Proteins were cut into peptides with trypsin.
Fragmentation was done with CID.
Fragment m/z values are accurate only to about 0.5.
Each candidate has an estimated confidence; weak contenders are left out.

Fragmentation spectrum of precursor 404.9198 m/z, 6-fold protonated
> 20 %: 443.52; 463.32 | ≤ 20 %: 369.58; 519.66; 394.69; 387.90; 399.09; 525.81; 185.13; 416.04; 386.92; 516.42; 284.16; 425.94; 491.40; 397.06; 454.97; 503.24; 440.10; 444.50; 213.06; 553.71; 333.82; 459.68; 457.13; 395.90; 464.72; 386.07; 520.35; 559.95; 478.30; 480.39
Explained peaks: 185.13 [a2], 369.58 [y6^2+], 463.32 [b4]
Peptide: LVHIERPILRIPHLAIHLQR
Reliability: 90%
Modified residues: none; Molecular formula: C112H190N36O24; Mass error: -0.1 ppm; Intensity explained: 21%; Cleavages seen: 2 of 19; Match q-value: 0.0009; Precursor neutral mass: 2423.475 Da; Stretches of unproven order: L1-I4, E5-L14, A15-R20